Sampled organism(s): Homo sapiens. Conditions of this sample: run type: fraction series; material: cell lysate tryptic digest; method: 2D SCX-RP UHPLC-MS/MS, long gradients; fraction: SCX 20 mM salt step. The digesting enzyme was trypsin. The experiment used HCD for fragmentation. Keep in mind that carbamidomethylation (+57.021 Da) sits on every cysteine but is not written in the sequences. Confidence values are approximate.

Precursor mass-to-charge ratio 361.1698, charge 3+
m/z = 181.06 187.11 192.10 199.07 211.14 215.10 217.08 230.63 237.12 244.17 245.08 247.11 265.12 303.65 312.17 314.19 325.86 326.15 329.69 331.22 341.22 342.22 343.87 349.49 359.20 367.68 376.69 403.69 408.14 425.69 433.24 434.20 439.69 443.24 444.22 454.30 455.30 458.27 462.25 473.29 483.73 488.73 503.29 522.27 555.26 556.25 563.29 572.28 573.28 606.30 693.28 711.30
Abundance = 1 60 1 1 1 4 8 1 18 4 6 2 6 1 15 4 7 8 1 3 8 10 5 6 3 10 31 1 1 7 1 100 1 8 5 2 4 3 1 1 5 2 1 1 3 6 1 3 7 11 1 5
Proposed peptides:
#1 DVDEYERR | 0.99
Elemental formula: C44H68N14O18 | Precursor error: +3.7 ppm | Matched intensity: 67% | Bonds covered: 6 of 7 | Protein match: Msx2-interacting protein (SPEN, Q96T58) | Protein's organism: Homo sapiens | Observed mass: 1080.488 Da | Order not shown by the fragments: none
Annotated peaks: a2 at 187.11, b2 at 215.10, internal DE-CO at 217.08, y3(2+) at 230.63, internal DE at 245.08, y4-NH3(2+) at 303.65, y4(2+) at 312.17, y2-NH3 at 314.19, y2 at 331.22, y5-H2O(2+) at 367.68, y5(2+) at 376.69, internal DEY at 408.14, y6-NH3(2+) at 425.69, y6(2+) at 434.20, y3-NH3 at 443.24, y7(2+) at 483.73, y4-NH3 at 606.30